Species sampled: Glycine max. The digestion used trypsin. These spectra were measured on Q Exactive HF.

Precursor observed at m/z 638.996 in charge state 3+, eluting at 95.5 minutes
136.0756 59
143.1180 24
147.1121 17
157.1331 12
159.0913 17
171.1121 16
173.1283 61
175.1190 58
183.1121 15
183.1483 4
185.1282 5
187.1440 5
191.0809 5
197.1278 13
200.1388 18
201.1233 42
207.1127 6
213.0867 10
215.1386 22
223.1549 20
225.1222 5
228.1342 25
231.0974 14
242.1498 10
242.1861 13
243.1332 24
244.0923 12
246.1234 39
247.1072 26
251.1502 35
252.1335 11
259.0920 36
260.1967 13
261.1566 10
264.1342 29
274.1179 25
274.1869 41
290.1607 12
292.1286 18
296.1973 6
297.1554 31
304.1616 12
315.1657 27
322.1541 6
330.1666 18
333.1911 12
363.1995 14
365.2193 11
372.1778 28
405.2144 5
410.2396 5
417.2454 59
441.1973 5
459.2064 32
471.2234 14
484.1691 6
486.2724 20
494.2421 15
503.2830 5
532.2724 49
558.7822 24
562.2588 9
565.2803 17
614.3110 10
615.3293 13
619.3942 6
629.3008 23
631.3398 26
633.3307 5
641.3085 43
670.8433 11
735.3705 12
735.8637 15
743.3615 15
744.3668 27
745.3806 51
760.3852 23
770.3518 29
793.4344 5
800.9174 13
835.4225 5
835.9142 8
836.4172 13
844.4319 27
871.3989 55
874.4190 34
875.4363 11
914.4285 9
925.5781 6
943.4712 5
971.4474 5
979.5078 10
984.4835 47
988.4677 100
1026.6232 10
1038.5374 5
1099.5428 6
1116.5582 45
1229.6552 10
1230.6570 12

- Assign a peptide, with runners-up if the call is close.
    GGISLEEIKNENVDLER (99%)

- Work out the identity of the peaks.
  {"y1+": 175.1190, "a3+": 200.1388, "b3+": 228.1342, "b4-H2O+": 297.1554, "y2+": 304.1616, "b4+": 315.1657, "internal SLE": 330.1666, "internal LEE": 372.1778, "b5-H2O+": 410.2396, "y3+": 417.2454, "internal SLEE": 459.2064, "y4+": 532.2724, "y9++": 558.7822, "y5-NH3+": 614.3110, "y10++": 615.3293, "y5+": 631.3398, "precursor-NH3+++": 633.3307, "y11-H2O++": 670.8433, "y12-H2O++": 735.3705, "y12-NH3++": 735.8637, "y12++": 744.3668, "y6+": 745.3806, "y13++": 800.9174, "y14-H2O++": 835.4225, "y14-NH3++": 835.9142, "y14-NH3++ 13C": 836.4172, "y14++": 844.4319, "y7+": 874.4190, "y8-NH3+": 971.4474, "y8+": 988.4677, "y9-NH3+": 1099.5428, "y9+": 1116.5582, "y10+": 1229.6552, "y10+ 13C": 1230.6570}
Likely co-fragmented peptide: QYLTEFMSTR/2 at m/z 638.31, with b2+ 292.1286, y3+ 363.1995, b3+ 405.2144, y4+ 494.2421, y5+ 641.3085, y6+ 770.3518, y7+ 871.3989, y8+ 984.4835